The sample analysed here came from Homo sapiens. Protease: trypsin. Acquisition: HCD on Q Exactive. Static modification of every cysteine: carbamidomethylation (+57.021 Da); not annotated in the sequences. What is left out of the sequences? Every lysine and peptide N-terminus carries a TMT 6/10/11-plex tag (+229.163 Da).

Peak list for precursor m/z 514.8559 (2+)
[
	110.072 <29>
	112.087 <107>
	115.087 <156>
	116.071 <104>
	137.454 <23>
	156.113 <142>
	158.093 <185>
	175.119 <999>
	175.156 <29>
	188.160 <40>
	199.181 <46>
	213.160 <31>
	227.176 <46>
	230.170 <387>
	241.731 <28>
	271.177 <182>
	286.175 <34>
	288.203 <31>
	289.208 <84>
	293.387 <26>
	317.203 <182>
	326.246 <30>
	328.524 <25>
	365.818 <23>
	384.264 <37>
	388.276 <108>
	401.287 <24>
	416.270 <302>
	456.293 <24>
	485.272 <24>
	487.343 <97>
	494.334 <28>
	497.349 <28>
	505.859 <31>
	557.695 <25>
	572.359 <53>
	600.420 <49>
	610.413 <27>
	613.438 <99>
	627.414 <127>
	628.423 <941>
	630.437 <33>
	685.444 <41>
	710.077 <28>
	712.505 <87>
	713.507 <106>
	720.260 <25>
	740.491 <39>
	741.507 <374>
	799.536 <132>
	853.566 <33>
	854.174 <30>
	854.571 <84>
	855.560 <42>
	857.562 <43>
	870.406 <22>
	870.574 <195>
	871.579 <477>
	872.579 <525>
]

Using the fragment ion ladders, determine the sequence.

Precursor m/z 514.8559, charge 2+, neutral mass 1027.697 Da.

The y-ion series, read from the C-terminus, with a start of 19.018 (water plus a proton):
y1 175.119: +156.101 = R
y2 288.203: +113.084 = L/I
y3 401.287: +113.084 = L/I
y5 613.438: +212.151 = a gap, perhaps L/I + V
y6 712.505: +99.067 = V
Difference between MH+ and the last y ion: 316.20 = S with the terminal +229.16

b ions: N-terminus first, starting mass one proton (1.007):
b1 317.203: +316.196 = S with the terminal +229.16
b2 416.270: +99.067 = V
b4 628.423: +212.153 = a gap, perhaps L/I + V
b5 741.507: +113.084 = L/I
Last b ion to whole peptide (MH+, less water): 269.19 = a gap, perhaps L/I + R

These steps get as far as SV[gap 212.153]LLR, leaving the gaps open. Each L may be isoleucine.

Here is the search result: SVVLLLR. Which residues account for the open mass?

VL weighs 212.152, for the gap of 212.153.
Calculated mass 1027.696 Da; observed 1027.697 Da.

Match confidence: 95%
Peak labels: 175.119: y1, 628.423: b4, 230.170: cleaved tag, 741.507: b5, 416.270: b2, 158.093: y1-NH3, 271.177: y2-NH3, 317.203: b1, 388.276: a2, 112.087: imm(R-NH3), 713.507: a5, 613.438: y5, 487.343: a3, 712.505: y6, 289.208: a1, 227.176: int(LL), 199.181: int(LL-CO), 384.264: y3-NH3, 288.203: y2, 213.160: int(VL), 326.246: int(VLL), 497.349: y4-NH3, 610.413: b4-H2O, 401.287: y3